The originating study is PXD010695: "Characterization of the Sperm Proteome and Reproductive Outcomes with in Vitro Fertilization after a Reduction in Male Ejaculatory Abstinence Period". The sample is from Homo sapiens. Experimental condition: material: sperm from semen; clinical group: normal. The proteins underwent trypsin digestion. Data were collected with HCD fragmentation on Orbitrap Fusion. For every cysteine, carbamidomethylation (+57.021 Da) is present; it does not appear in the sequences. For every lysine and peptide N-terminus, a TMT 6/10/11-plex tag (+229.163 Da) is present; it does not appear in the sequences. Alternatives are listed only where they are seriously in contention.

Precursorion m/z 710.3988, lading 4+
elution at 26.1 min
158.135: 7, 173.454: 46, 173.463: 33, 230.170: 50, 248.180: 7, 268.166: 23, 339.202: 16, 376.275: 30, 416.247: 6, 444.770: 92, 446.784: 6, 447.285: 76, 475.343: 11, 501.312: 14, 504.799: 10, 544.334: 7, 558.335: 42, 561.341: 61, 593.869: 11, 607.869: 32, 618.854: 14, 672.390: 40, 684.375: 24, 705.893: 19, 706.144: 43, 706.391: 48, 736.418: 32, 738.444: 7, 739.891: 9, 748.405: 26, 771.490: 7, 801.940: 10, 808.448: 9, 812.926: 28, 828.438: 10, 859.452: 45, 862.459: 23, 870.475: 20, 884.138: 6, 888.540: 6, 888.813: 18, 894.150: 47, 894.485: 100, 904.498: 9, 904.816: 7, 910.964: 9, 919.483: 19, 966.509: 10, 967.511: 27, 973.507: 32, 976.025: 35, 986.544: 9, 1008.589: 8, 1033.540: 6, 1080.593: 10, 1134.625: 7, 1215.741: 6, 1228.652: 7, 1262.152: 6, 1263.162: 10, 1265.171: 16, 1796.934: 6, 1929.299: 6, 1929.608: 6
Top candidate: WKDINVEQMDIDCKK, confident
Modified residues: only the fixed ones
Precursor mass error: +2.5 ppm
Cleavages seen: 13 of 14
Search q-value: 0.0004
Protein: Dynein axonemal heavy chain 17 (DNAH17, Q9UFH2)
Labelled peaks: 376.28 = y1 | 447.29 = y3^2+ | 1008.59 = y4 | 504.80 = y4^2+ | 561.34 = y5^2+ | 618.85 = y6^2+ | 684.38 = y7^2+ | 748.41 = y8^2+ | 812.93 = y9^2+ | 862.46 = y10^2+ | 919.48 = y11^2+ | 976.03 = y12^2+ | 1033.54 = y13^2+ | 808.45 = y14^3+ | 416.25 = b1 | 888.54 = b3 | 444.77 = b3^2+ | 501.31 = b4^2+ | 558.34 = b5^2+ | 607.87 = b6^2+ | 672.39 = b7^2+ | 736.42 = b8^2+ | 801.94 = b9^2+ | 859.45 = b10^2+ | 973.51 = b12^2+ | 739.89 = y8-NH3^2+ | 910.96 = y11-NH3^2+ | 967.51 = y12-NH3^2+ | 705.89 = prec-H2O^4+ | 706.14 = prec-NH3^4+ | 230.17 = cleaved tag | 706.39 = prec-NH3^4+ isotope